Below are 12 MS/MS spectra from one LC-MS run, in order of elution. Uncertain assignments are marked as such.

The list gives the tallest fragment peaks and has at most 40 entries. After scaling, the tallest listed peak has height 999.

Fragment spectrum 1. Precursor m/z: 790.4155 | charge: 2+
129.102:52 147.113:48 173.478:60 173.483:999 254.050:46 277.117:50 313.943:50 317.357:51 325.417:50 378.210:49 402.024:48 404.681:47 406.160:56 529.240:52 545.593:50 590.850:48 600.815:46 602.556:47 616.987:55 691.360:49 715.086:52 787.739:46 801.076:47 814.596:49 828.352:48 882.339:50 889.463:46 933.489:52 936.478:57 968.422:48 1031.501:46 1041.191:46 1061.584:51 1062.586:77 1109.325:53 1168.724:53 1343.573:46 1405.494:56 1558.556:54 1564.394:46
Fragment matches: y1-H2O (129.102); y1 (147.113); b2 (277.117); b3 (406.160); y7 (691.360); b7 (889.463); y9 (933.489); y10 (1061.584)
Likeliest peptide: FEELKELGTESAVK (90%)
Chemical formula: C70H114N16O25
Error: +1.5 ppm
Protein match: Obg-like ATPase 1 (CHLRE_02g104900v5, A8I495)
Neutral mass: 1578.816 Da

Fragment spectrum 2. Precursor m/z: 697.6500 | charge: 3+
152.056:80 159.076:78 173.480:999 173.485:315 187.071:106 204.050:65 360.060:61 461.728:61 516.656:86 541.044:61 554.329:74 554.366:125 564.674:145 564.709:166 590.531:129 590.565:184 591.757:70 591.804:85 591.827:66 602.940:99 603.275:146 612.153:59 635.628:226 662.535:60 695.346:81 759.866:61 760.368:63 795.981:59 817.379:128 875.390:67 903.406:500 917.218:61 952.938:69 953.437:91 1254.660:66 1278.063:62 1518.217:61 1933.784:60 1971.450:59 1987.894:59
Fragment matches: a2 (159.076); b2 (187.071); y15+++ (635.628); y10++ (695.346); y11++ (759.866); y11++ iso1 (760.368); y12++ (817.379); y14++ (903.406); y15++ (952.938); y15++ iso1 (953.437)
Likeliest peptide: DAVGDDEKC[Carbamidomethyl]ENFPWRPR (90%)
Chemical formula: C89H131N27O30S
Error: +0.3 ppm
Protein match: Thioredoxin domain-containing protein (CHLRE_02g094100v5, A8I9L1)
Neutral mass: 2089.928 Da

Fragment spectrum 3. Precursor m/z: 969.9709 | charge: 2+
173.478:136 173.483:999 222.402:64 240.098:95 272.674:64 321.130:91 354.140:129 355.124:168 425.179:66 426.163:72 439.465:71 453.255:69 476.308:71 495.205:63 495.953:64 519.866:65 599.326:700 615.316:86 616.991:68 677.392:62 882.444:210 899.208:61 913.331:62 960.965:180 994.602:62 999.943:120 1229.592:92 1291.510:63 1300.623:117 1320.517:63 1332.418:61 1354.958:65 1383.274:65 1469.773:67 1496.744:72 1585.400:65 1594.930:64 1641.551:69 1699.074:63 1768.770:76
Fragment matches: b2-NH3 (240.098); b3-H2O (354.140); b3-NH3 (355.124); b4-H2O (425.179); b4-NH3 (426.163); y5 (599.326); internal-PVAAFE (615.316); y8 (882.444); p-H2O++ (960.965); y11 (1229.592); y12 (1300.623); y14 (1496.744)
Likeliest peptide: QQDAPVAAFEPADPNNVR (90%)
Chemical formula: C83H127N25O29
Error: +2.1 ppm
Protein match: Dynein axonemal assembly factor 10 (dnaaf10, A8J3F6)
Neutral mass: 1937.927 Da

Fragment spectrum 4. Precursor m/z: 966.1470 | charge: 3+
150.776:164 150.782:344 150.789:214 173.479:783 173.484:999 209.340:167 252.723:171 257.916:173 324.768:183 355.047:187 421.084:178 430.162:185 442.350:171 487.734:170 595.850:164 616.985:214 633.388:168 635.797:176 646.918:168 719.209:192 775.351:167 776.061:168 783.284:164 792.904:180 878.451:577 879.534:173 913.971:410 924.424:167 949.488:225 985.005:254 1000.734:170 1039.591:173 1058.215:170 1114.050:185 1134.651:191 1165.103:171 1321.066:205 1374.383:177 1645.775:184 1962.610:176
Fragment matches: y16++ (878.451); y17++ (913.971); y18++ (949.488); y19++ (985.005); y21++ (1114.050)
Likeliest peptide: AVLQEEEEAAAPSASGNLRPAVC[Carbamidomethyl]VWNK (60%); else none of these (40%)
Neutral mass: 2895.419 Da

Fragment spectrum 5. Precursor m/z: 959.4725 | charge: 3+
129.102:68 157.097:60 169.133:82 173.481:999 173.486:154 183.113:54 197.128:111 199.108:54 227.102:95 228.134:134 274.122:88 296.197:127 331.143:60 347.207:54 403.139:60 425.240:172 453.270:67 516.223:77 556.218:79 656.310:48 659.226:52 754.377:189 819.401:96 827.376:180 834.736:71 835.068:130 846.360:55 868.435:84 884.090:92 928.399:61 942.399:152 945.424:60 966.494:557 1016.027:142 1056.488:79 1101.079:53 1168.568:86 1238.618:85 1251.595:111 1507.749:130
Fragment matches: b2 (274.122); internal-VPV (296.197); internal-C[Carbamidomethyl]GL (331.143); internal-C[Carbamidomethyl]QN (403.139); internal-PVVE (425.240); internal-PEIL (453.270); b4 (516.223); y5 (656.310); b5-NH3 (659.226); y13++ (754.377); y7 (827.376); b7 (846.360); y15++ (868.435); b8-NH3 (928.399); y8 (942.399); b8 (945.424); y17++ (966.494); y18++ (1016.027); y20++ (1101.079); y10 (1168.568); y13 (1507.749)
Likeliest peptide: IC[Carbamidomethyl]QNC[Carbamidomethyl]GLVPVVEPEILIDGNHSQER (90%)
Chemical formula: C121H198N36O41S2
Error: +0.0 ppm
Protein match: fructose-bisphosphate aldolase (CHLRE_02g093450v5, A8I9H5)
Neutral mass: 2875.396 Da

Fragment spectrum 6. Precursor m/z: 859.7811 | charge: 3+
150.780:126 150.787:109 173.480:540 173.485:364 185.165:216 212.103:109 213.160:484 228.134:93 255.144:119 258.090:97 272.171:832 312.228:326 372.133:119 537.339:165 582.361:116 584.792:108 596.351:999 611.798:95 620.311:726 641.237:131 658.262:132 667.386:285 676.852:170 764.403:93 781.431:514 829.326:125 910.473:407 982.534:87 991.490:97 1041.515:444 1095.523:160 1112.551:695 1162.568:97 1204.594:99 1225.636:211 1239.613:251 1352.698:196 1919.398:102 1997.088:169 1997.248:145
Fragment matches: a2 (185.165); internal-NP (212.103); b2 (213.160); internal-NI (228.134); y2-NH3 (255.144); internal-PC[Carbamidomethyl] (258.090); y2 (272.171); b3 (312.228); internal-NPC[Carbamidomethyl] (372.133); b6 (582.361); y5 (596.351); internal-PC[Carbamidomethyl]NTNA (658.262); y6 (667.386); y7-NH3 (764.403); y7 (781.431); y8 (910.473); y9 (1041.515); y10-NH3 (1095.523); y10 (1112.551); y11 (1225.636); b12 (1239.613); b13 (1352.698)
Likeliest peptide: VLVVGNPC[Carbamidomethyl]NTNALIAMENAPNIPR (99%)
Chemical formula: C110H185N33O34S2
Error: +0.4 ppm
Neutral mass: 2576.321 Da

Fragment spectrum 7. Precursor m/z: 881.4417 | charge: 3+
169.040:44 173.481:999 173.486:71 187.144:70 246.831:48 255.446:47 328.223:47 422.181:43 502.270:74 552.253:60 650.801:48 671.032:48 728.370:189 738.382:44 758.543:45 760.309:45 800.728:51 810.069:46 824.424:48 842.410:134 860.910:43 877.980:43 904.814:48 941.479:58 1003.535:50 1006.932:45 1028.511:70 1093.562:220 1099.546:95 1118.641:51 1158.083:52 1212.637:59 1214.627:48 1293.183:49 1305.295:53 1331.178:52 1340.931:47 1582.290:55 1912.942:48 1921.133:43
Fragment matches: y7 (728.370); y8 (842.410); y9 (941.479); y10 (1028.511); y11 (1099.546); y12 (1212.637)
Likeliest peptide: VSDKM[Oxidation]DPNDIVSLIASVNPSNTPGR (90%)
Chemical formula: C110H184N32O41S
Error: +0.6 ppm
Protein match: Phospho-2-dehydro-3-deoxyheptonate aldolase (CHLRE_17g726750v5, A8J6Q7)
Neutral mass: 2641.303 Da

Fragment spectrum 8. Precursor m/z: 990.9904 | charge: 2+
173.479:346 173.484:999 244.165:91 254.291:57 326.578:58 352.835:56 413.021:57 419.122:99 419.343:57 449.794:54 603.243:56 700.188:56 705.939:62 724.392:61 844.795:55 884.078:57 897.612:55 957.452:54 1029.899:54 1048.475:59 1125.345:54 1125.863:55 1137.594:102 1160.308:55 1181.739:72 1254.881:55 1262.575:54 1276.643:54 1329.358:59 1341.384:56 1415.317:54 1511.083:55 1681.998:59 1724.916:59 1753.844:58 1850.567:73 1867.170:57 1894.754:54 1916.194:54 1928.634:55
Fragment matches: y2 (244.165); b5 (603.243); y11 (1137.594)
Likeliest peptide: AIC[Carbamidomethyl]EELQTGFLGVGFDPK (60%); else none of these (40%)
Neutral mass: 1979.966 Da

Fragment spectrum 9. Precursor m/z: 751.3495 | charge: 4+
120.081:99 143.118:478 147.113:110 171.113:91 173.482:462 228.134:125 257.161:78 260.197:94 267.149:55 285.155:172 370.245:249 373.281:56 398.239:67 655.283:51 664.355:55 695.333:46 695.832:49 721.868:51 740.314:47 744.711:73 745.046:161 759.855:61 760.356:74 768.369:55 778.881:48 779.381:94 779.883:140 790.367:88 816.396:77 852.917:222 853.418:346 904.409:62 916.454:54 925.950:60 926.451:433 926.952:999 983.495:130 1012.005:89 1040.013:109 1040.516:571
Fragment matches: F immonium (120.081); b6 (655.283); y12++ (695.333); y12++ iso1 (695.832); y13++ (759.855); y13++ iso1 (760.356); b7 (768.369); y6 (790.367); y14++ (816.396); y7 (904.409); y16++ (916.454)
Likeliest peptide: GHPFSEIC[Carbamidomethyl]NESIIEAVDSLNPYM[Oxidation]HAR (90%)
Chemical formula: C129H196N36O43S2
Error: -0.3 ppm
Protein match: Acetohydroxy-acid reductoisomerase (CHLRE_10g434750v5, A8IAT4)
Neutral mass: 3001.369 Da
Apparently also in the isolation window: GLGGIFFDDLNDRNPEDILK/3 at m/z 750.05, with y1 (147.113); b2 (171.113); b3 (228.134); y2 (260.197); b4 (285.155); y3 (373.281); b5 (398.239)

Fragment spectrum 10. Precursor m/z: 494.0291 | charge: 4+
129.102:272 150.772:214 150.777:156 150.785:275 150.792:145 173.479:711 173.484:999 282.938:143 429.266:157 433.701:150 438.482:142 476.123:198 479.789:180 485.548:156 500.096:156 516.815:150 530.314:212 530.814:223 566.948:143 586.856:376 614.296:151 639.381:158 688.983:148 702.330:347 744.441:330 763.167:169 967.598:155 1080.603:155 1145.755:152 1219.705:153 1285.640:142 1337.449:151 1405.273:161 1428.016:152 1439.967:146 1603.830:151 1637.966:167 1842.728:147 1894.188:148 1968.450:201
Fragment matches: y1-H2O (129.102); y7++ (429.266); y8++ (479.789); y9++ (530.314); y9++ iso1 (530.814); y10++ (586.856); b6 (702.330); y6 (744.441)
Likeliest peptide: LKTDDEVLTTLHSLLFK (90%)
Chemical formula: C90H149N21O28
Error: -0.4 ppm
Protein match: DEK-C domain-containing protein (CHLRE_12g513150v5, A8JH97)
Neutral mass: 1972.087 Da

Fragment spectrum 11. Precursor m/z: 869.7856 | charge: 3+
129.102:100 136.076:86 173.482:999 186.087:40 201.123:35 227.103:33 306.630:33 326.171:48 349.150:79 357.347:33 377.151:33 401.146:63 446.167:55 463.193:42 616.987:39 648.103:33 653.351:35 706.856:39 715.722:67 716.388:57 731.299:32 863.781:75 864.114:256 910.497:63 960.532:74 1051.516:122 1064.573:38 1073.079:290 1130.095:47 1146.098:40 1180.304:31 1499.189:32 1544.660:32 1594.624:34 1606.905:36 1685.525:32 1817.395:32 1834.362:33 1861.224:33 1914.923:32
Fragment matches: y1-H2O (129.102); Y immonium (136.076); b2 (186.087); y2-NH3 (201.123); internal-PEV (326.171); b3 (349.150); b4-NH3 (446.167); b4 (463.193); internal-PEVVDL (653.351); p-H2O+++ (863.781); p-NH3+++ (864.114); y16++ (910.497); y9 (1051.516); y19-NH3++ (1064.573); y19++ (1073.079); y20++ (1130.095)
Likeliest peptide: QGYNPEVVDLISLKPFDMETIAK (60%); else none of these (40%)
Neutral mass: 2606.335 Da

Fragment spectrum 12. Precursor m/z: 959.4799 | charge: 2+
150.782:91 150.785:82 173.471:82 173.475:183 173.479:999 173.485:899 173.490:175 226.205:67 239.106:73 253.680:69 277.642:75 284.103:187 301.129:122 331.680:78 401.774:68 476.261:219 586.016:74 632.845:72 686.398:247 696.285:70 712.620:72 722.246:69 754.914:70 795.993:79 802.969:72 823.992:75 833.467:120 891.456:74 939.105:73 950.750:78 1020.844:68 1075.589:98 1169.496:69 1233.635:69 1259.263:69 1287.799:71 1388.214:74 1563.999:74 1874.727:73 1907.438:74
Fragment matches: b2-NH3 (284.103); b2 (301.129); y4 (476.261); y6 (686.398); y7 (833.467); y9 (1075.589)
Likeliest peptide: WNLDGQELEFPLPFGR (90%)
Chemical formula: C90H128N22O25
Error: +1.6 ppm
Protein match: ATP citrate synthase (CHLRE_05g241850v5, A0A2K3DSG7)
Neutral mass: 1916.945 Da

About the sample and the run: The sample originates from Chlamydomonas reinhardtii. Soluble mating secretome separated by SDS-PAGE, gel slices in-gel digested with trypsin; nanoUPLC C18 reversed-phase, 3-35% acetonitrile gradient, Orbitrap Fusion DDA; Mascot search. Experimental condition: material: soluble secretome of mating gametes; extract: SDS-PAGE gel slice, tryptic digest. Proteolysis was carried out with trypsin. The spectra come from Orbitrap Fusion, and fragmentation was by HCD.